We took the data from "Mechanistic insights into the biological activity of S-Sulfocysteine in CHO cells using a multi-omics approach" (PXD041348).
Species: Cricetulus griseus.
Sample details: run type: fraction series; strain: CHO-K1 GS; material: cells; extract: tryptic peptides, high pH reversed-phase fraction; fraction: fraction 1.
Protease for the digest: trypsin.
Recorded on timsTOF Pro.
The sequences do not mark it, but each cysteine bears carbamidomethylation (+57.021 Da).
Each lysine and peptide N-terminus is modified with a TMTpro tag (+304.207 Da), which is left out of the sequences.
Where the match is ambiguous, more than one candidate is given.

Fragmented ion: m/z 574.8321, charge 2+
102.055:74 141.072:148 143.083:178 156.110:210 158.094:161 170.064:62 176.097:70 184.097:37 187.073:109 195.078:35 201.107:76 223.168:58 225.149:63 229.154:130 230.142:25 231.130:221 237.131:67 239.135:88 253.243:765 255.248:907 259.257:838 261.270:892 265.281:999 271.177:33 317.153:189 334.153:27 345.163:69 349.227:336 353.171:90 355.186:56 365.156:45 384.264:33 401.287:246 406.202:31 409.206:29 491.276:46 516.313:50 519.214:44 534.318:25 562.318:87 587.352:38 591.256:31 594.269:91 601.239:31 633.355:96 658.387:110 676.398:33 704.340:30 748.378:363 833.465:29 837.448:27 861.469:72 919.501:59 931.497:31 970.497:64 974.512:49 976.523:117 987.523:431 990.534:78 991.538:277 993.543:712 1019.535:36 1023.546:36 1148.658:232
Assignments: imm. E (102.055) | y1-NH3 (158.094) | y2-NH3 (271.177) | y3-NH3 (384.264) | y3 (401.287) | b2 (491.276) | y4 (516.313) | a3 (534.318) | b3 (562.318) | y5 (587.352) | b4 (633.355) | y6 (658.387) | b5 (748.378) | a6 (833.465) | b6 (861.469) | p (1148.658)
Call: GEAADLLR (confidence 90%)
Mods: only the fixed ones | Molecular formula: C43[13C]7H86N12[15N]2O16 | Theoretical neutral mass: 1147.6522 Da | Explained intensity: 16% | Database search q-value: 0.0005 | Precursor neutral mass: 1147.650 Da | Order not shown by the fragments: G1-E2, L7-R8